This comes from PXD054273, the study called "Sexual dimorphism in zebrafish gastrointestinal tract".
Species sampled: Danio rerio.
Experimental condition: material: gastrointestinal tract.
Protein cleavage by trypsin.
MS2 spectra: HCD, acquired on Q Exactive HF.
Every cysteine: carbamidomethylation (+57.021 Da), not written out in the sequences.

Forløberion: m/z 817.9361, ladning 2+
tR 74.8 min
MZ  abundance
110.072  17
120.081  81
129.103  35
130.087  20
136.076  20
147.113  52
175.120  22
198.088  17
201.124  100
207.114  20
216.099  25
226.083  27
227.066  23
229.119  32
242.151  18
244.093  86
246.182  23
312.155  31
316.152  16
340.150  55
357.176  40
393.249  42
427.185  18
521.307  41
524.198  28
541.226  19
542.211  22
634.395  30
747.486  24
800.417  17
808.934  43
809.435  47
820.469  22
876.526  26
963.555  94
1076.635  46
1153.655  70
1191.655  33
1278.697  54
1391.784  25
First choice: QDLSDLSELLQFVK (confidence 0.99)
Elemental formula: C73H119N17O25 | Monoisotopic mass: 1633.8563 Da | Explained intensity: 82% | Bonds covered: 12 of 13 | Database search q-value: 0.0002 | Source protein: Protein O-glucosyltransferase 1 (poglut1, Q32LR4) | Species: Danio rerio | Stretches of unproven order: Q1-D2
Labelled peaks:
* 147.113 = y1
* 246.182 = y2
* 393.249 = y3
* 521.307 = y4
* 634.395 = y5
* 747.486 = y6
* 876.526 = y7
* 963.555 = y8
* 1076.635 = y9
* 1191.655 = y10
* 1278.697 = y11
* 1391.784 = y12
* 244.093 = b2
* 357.176 = b3
* 129.103 = y1-H2O
* 130.087 = y1-NH3
* 226.083 = b2-H2O
* 227.066 = b2-NH3
* 340.150 = b3-NH3
* 427.185 = b4-NH3
* 541.226 = b5-H2O
* 542.211 = b5-NH3
* 216.099 = a2
* 808.934 = precursor-H2O 2+
* 809.435 = precursor-NH3 2+
* 201.124 = int LS
* 229.119 = int DL
* 242.151 = int LQ
* 316.152 = int DLS
* 120.081 = Imm-F